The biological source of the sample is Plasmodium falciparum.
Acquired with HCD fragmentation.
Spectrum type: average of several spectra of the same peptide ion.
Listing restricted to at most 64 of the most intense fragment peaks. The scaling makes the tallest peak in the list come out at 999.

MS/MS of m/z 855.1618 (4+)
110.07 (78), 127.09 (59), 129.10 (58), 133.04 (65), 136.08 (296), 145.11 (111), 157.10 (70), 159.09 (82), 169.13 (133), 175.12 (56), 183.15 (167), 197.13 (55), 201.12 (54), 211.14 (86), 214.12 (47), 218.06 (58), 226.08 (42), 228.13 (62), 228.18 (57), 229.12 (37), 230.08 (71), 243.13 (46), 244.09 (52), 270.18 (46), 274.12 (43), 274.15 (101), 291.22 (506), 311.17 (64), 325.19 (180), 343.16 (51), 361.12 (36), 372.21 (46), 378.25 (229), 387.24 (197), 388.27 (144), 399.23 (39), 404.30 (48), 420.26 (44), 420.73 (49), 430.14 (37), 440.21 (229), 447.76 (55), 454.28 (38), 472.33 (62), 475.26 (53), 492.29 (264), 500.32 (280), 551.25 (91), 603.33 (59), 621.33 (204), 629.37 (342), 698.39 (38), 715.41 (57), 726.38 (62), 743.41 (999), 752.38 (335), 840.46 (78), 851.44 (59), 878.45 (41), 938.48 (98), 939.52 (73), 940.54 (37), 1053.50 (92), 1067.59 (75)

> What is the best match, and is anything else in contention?
[+144.1021]-ELLENPVQPINDMSYFGC[+57.0215]LDSVMENSK[+144.1021]
Match probability: 0.99

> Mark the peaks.
743.41 b5; 291.22 y1; 629.37 b4; 752.38 y5; 136.08 Imm-Y; 500.32 b3; 492.29 y3; 440.21 internal-ENPV; 378.25 y2; 621.33 y4; 387.24 b2; 325.19 internal-PVQ; 183.15 internal-PI-CO; 169.13 internal-PV-CO; 145.11 intact tag; 274.15 b1; 938.48 y7; 1053.50 y8; 211.14 internal-PI; 840.46 b6; 1067.59 b8; 939.52 b7; 230.08 internal-ND; 133.04 Imm-C(cam); 311.17 y4++; 726.38 b5-NH3; 228.13 internal-VQ; 472.33 a3; 603.33 y4-H2O; 851.44 y6; 218.06 internal-GC[+57.0215]; 715.41 a5; 197.13 internal-PV; 201.12 internal-LD-CO; 475.26 y3-NH3; 244.09 internal-EN; 343.16 internal-IND; 243.13 internal-LE; 274.12 internal-C[+57.0215]L; 226.08 internal-EN-H2O; 229.12 internal-LD; 361.12 internal-NDM